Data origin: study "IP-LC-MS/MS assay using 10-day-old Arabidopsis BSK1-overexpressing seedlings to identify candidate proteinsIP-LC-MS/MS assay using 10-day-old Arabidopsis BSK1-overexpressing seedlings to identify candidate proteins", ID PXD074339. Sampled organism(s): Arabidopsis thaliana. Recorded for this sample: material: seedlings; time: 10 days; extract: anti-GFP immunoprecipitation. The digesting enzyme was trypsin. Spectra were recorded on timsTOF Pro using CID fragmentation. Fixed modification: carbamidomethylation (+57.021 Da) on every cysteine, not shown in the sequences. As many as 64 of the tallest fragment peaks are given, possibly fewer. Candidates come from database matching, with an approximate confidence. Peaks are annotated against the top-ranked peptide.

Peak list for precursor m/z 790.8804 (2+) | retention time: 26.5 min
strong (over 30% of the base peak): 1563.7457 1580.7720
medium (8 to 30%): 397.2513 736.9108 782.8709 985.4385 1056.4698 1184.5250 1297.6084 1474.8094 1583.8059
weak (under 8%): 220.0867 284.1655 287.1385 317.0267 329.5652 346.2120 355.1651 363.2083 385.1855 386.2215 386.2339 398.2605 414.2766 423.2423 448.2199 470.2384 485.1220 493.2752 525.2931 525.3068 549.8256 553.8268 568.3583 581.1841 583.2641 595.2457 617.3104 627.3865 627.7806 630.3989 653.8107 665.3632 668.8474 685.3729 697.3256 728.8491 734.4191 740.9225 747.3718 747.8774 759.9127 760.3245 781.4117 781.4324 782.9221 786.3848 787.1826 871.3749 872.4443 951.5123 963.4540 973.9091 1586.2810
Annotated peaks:
423.2423 y3+ +FTR
583.2641 y4+ +C
871.3749 y7+ +NSS
985.4385 y8+ +N
1056.4698 y9+ +A
1184.5250 y10+ +Q
1297.6084 y11+ +I
747.3718 y13++ +PV
284.1655 b3+ +SPV
397.2513 b4+ +I
525.3068 b5+ +Q
1580.7720 precursor+
747.8774 y13++ isotope
Matches:
1. SPVIQANNSSCFTR, 99%
Modified residues: only the fixed ones; Chemical formula: C65H105N21O23S; Cleavages seen: 8 of 13; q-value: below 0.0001